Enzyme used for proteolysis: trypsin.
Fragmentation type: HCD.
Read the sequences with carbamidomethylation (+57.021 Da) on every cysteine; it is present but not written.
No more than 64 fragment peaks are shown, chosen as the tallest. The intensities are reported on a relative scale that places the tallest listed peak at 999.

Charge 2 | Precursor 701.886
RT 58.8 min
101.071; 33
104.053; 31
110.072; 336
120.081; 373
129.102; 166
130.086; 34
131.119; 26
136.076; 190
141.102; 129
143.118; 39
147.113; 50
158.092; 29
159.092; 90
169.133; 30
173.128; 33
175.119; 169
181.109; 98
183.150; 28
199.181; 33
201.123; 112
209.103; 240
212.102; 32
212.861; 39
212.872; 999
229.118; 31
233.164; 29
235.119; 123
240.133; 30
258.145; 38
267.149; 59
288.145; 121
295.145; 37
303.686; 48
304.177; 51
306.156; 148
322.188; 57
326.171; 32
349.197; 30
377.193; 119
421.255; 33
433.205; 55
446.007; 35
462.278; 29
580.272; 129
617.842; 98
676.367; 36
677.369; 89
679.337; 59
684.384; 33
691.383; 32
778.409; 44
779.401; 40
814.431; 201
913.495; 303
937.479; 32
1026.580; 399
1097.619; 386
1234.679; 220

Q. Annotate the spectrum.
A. immonium M (104.053), immonium H (110.072), immonium F (120.081), a2 (141.102), y1-NH3 (158.092), y1 (175.119), internal-HA-CO (181.109), internal-HA (209.103), internal-PH (235.119), b3-H2O (288.145), y2-H2O (304.177), b3 (306.156), y2 (322.188), a4 (349.197), b4 (377.193), internal-HALV (421.255), y10^2+ (617.842), y6 (814.431), y7 (913.495), y8 (1026.580), y9 (1097.619), y10 (1234.679)

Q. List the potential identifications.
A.
1) APHALVMTFLFR [99%]

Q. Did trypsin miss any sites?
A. No.

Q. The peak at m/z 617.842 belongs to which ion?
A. The signal at m/z 617.842 corresponds to y10^2+, namely the last 10 residues (HALVMTFLFR), charge 2+.

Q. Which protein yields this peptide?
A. Peroxisomal membrane protein 4 (PXMP4, Q9Y6I8, Homo sapiens), residues 45 to 56; it is shared, with other genes numbering 1.

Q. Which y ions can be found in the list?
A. y1, y2, y6, y7, y8, y9 and y10.